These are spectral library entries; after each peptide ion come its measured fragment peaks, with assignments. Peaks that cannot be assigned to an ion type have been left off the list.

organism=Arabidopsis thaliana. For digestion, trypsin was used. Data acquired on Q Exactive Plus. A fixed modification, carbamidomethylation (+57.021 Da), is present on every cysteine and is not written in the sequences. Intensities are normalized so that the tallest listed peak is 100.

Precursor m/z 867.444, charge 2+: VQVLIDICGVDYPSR
101.070 13 Imm-Q
136.075 45 Imm-Y
175.118 33 y1
185.163 13 internal VL-CO
199.179 13 internal LI-CO
200.137 17 a2
201.121 14 internal ID-CO
211.107 15 b2-NH3
213.159 15 internal VL
227.172 13 internal LI
228.133 100 b2
229.117 17 internal ID
326.239 11 internal VLI
327.203 56 b3
341.218 12 internal QVL
359.202 18 y3
440.284 17 b4
522.263 38 y4
637.288 10 y5
668.397 6 b6
793.388 14 y7
953.399 24 y8
1066.488 16 y9
1181.514 38 y10
1294.584 22 y11
1407.674 20 y12
1506.754 13 y13
How sure: 99%

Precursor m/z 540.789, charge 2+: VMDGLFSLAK
104.052 14 Imm-M
120.080 63 Imm-F
129.102 30 y1-H2O
130.086 11 y1-NH3
143.117 9 internal GL-CO
147.111 20 y1
171.111 5 internal GL
200.137 5 y2-H2O
201.121 11 y2-NH3
203.119 100 a2
218.149 13 y2
231.114 15 b2
233.164 10 internal LF-CO
235.108 4 internal FS
247.073 5 internal MD
261.157 14 internal LF
286.137 14 internal DGL
304.093 4 internal MDG
331.231 8 y3
418.262 15 y4
565.333 16 y5
735.441 18 y7
850.451 59 y8
981.513 22 y9
How sure: 99%

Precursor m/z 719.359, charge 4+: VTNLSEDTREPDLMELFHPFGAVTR
102.055 4 Imm-E
104.053 4 Imm-M
110.071 48 Imm-H
120.080 23 Imm-F
173.127 46 a2
175.119 10 y1
183.112 13 b2-H2O
200.138 21 internal NL-CO
201.122 33 b2
215.139 4 internal EL-CO
216.097 14 internal TN
217.135 9 internal LM-CO
228.134 13 internal NL
243.132 4 internal EL
245.130 5 internal LM
285.133 5 internal FH
297.152 22 b3-H2O
315.167 18 b3
329.183 5 internal TNL
374.209 8 y7++
400.254 6 a4
428.253 5 b4
442.738 11 y8++
503.290 5 y5
572.814 4 y10++
650.367 7 y6
706.028 9 y18+++
747.410 100 y7
759.393 5 y13++
787.379 4 y20+++
816.388 18 y21+++
854.093 6 y22+++
884.472 20 y8
892.105 14 y23+++
925.792 7 y24+++
1031.538 10 y9
How sure: 99%

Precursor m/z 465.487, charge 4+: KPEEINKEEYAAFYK
102.055 11 Imm-E
115.086 4 internal AA-CO
120.080 51 Imm-F
129.103 50 y1-H2O
130.086 20 y1-NH3
136.076 100 Imm-Y
143.081 4 internal AA
147.112 43 y1
191.117 11 internal AF-CO
219.113 8 internal AF
226.154 11 b2
290.151 4 internal AAF
292.163 5 y2-H2O
310.175 41 y2
337.185 5 b3-H2O
457.242 32 y3
475.750 6 b8-H2O++
484.241 13 b4
484.754 4 b8++
528.282 41 y4
549.275 18 b9++
597.322 9 b5
599.320 14 y5
622.293 4 b10-NH3++
630.806 10 b10++
711.363 11 b6
How sure: 99%

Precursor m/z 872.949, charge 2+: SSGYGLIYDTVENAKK
129.103 84 y1-H2O
130.086 12 y1-NH3
136.076 74 Imm-Y
147.077 11 a2
147.112 29 y1
171.112 6 internal GL
173.130 6 internal TV-CO
175.071 6 b2
193.097 11 internal GY-CO
200.138 6 internal AK
201.122 17 internal TV
214.081 24 b3-H2O
221.092 10 internal GY
229.118 11 internal VE
232.092 19 b3
275.208 10 y2
334.175 6 internal YGL
391.197 6 internal GYGL
434.170 18 b5-H2O
452.175 13 b5
460.293 17 y4
537.261 27 a6
547.253 28 b6-H2O
565.260 24 b6
589.329 22 y5
660.344 10 b7-H2O
688.393 6 y6
789.441 21 y7
904.466 33 y8
1049.525 6 y9-H2O
1067.528 100 y9
1180.639 63 y10
1293.709 12 y11
1350.704 26 y12
How sure: 99%

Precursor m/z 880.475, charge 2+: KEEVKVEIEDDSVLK
101.108 7 a1
129.102 100 y1-H2O
130.086 21 y1-NH3
147.112 49 y1
228.171 7 internal VK
229.118 7 internal EV
240.132 29 b2-H2O
242.185 10 y2-H2O
258.145 21 b2
259.093 7 internal EE
260.196 74 y2
357.211 8 internal EVK
358.157 9 internal EEV
359.261 9 y3
369.177 12 b3-H2O
387.184 26 b3
446.294 44 y4
458.263 22 a4
468.241 11 b4-H2O
486.256 51 b4
561.324 31 y5
614.348 47 b5
676.349 17 y6
692.327 11 b12-H2O++
695.402 21 b6-H2O
701.334 11 b12++
713.416 36 b6
741.879 7 b13-H2O++
742.896 8 y13-H2O++
750.870 9 b13++
751.889 15 y13++
805.393 24 y7
807.414 11 b14++
816.430 15 y14++
842.462 20 b7
871.464 17 p-H2O++
871.959 22 p-NH3++
918.480 24 y8
955.553 17 b8
1029.497 7 y9-H2O
1047.523 55 y9
1084.593 9 b9
1146.599 65 y10
1199.593 14 b10
1274.677 42 y11
1314.655 16 b11
1500.720 18 b13
1613.829 7 b14
How sure: 99%